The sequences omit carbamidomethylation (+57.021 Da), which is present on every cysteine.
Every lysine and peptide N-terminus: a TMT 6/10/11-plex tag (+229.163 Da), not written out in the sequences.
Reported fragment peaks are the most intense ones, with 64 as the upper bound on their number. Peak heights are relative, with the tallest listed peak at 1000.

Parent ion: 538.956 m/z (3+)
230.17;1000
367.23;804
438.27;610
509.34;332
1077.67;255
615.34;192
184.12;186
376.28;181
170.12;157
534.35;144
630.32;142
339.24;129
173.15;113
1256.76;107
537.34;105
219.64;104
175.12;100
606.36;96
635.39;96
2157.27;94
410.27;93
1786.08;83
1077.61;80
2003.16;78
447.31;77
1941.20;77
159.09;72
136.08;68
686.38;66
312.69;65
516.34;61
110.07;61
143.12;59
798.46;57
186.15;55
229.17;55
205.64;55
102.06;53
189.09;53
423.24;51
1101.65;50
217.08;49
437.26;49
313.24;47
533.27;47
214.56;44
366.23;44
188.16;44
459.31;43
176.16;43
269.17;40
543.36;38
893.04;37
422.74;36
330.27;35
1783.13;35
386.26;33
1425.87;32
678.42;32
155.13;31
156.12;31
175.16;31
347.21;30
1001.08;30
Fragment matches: y1 (175.12); y3 (347.21); y5 (533.27); y6 (630.32); b3 (615.34); b4 (686.38); imm E (102.06); imm W (159.09); tag ion (230.17)
Candidate: RNDAWLPGEATR
Confidence: probable, 90%
Runners-up: none close
PTMs: only the fixed ones; Molecular formula: C67[13C]4H112N21[15N]O21; Theoretical neutral mass: 1613.8477 Da; Bond coverage: 6 of 11; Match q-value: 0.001; Neutral mass: 1613.846 Da; Residues the ladder does not order: R1-D3, W5-L6, G8-E9, A10-T11

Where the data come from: organism=Homo sapiens. Sample conditions: strain: iPSC line with NKX2-1 GFP and SFTPC tdTomato reporters; material: iPSC-derived alveolar epithelial type 2 cells; genotype: doxycycline-inducible KRAS G12D in AAVS1; extract: whole proteome; tmt mix: doxycycline vs vehicle. Enzymatic digestion was performed using trypsin. Spectrometer: Q Exactive HF-X. Fragments with a clear isotope pattern were recalculated as singly charged ions.